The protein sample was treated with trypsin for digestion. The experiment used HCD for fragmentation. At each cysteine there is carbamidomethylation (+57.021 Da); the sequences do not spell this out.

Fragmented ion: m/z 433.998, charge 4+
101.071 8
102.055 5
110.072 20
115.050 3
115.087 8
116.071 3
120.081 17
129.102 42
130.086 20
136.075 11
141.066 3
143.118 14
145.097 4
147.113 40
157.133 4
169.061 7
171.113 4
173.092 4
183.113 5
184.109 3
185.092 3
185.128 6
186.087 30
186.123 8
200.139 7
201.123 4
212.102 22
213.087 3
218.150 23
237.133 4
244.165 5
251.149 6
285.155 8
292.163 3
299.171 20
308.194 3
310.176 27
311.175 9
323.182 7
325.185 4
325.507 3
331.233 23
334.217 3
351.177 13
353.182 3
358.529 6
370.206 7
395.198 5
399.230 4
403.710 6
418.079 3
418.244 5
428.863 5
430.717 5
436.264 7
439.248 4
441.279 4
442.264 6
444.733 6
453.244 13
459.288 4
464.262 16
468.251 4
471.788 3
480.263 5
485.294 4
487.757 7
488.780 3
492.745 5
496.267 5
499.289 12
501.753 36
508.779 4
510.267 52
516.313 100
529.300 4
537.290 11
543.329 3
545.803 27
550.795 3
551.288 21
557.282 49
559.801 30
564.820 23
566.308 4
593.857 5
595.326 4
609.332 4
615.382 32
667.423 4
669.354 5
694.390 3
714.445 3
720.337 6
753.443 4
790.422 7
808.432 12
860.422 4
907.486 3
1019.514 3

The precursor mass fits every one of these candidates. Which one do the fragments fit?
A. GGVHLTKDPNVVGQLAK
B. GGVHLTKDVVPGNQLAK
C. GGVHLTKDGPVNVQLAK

The answer is A. Matched b and y ion counts: 17 for A, 10 for B and 9 for C.

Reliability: 99%
Assigned peaks: 147.113 = y1; 218.150 = y2; 331.233 = y3; 459.288 = y4; 516.313 = y5; 615.382 = y6; 308.194 = y6(2+); 714.445 = y7; 115.050 = b2; 351.177 = b4; 464.262 = b5; 808.432 = b8; 453.244 = b9(2+); 510.267 = b10(2+); 559.801 = b11(2+); 609.332 = b12(2+); 468.251 = b14(3+); 129.102 = y1-H2O; 130.086 = y1-NH3; 200.139 = y2-H2O; 201.123 = y2-NH3; 441.279 = y4-H2O; 442.264 = y4-NH3; 499.289 = y5-NH3; 790.422 = b8-H2O; 444.733 = b9-NH3(2+); 501.753 = b10-NH3(2+); 550.795 = b11-H2O(2+); 551.288 = b11-NH3(2+); 186.123 = a3; 323.182 = a4; 436.264 = a5; 157.133 = LA-CO internal; 184.109 = PN-CO internal; 185.092 = DP-CO internal; 185.128 = LA internal; 186.087 = GQ internal; 212.102 = PN internal; 213.087 = DP internal; 237.133 = VH internal; 251.149 = HL internal; 285.155 = VGQ internal; 299.171 = GQL internal; 370.206 = NVVG internal; 101.071 = immonium Q; 110.072 = immonium H